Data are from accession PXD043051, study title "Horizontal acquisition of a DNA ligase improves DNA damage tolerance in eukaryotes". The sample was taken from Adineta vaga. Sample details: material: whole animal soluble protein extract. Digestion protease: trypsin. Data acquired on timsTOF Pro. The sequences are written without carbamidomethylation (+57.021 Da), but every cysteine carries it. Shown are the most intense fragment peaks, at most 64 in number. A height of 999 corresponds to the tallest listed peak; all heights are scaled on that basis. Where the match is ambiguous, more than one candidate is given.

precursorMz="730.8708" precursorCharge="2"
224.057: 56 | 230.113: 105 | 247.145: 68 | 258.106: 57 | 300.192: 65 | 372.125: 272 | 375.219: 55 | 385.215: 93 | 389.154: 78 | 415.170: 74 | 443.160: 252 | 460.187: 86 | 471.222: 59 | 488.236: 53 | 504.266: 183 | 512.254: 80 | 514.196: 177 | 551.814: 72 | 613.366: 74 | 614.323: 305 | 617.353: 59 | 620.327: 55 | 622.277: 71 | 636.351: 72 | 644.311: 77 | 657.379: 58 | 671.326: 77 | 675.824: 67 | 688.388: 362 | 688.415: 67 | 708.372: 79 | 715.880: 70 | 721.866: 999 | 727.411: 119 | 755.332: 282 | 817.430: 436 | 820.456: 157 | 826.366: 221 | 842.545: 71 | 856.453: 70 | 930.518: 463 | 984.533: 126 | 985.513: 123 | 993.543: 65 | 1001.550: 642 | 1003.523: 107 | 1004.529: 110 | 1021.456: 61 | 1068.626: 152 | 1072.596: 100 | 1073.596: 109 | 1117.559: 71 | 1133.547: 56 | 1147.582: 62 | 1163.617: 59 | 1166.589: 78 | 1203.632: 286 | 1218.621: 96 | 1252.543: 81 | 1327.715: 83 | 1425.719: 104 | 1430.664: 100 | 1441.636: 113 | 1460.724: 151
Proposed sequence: QEMAAIEALEDIK
Probability: 99%
Mods: none
Calculated mass: 1459.7228 Da
Share of listed intensity explained: 61%
Precursor neutral mass: 1459.727 Da
Order not shown by the fragments: Q1-E2, D11-K13
What each peak is: [(721.866, "p-H2O++"), (1001.550, "y9"), (930.518, "y8"), (817.430, "y7"), (688.388, "y6"), (1203.632, "y11"), (755.332, "b7-H2O"), (372.125, "b3-NH3"), (443.160, "b4-NH3"), (826.366, "b8-H2O"), (504.266, "y4"), (514.196, "b5-NH3"), (1460.724, "p"), (984.533, "y9-NH3"), (1073.596, "y10 isotope"), (230.113, "a2"), (1072.596, "y10"), (460.187, "b4"), (389.154, "b3"), (644.311, "b6"), (617.353, "y5"), (258.106, "b2"), (375.219, "y3")]